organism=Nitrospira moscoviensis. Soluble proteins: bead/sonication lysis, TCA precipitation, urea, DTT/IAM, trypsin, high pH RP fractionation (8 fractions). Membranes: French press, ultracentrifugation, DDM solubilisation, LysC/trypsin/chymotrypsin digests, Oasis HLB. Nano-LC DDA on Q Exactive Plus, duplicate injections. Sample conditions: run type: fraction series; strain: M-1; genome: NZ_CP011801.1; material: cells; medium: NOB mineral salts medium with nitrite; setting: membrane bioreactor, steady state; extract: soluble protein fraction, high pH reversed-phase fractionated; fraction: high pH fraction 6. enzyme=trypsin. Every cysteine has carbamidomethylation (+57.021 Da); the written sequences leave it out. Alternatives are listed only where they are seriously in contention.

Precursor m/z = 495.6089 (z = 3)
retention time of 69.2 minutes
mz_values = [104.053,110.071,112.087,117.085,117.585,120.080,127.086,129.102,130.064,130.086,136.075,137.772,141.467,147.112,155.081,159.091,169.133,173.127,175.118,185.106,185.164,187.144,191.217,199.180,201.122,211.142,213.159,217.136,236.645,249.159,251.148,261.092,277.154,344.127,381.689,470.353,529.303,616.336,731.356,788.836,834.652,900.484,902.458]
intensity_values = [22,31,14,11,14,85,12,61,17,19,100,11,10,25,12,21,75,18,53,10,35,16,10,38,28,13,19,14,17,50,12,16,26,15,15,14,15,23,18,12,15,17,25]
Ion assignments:
175.118  y1
236.645  y4++
529.303  y5
616.336  y6
731.356  y7
213.159  b2
185.164  a2
104.053  imm. M
112.087  imm. R-NH3
First choice: IVSLLPMDSGPVTR
P(correct): 90%
Intensity explained: 20% | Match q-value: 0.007 | Organism: Nitrospira moscoviensis | Measured neutral mass: 1483.805 Da | Residues the ladder does not order: I1-V2, S3-M7, P11-T13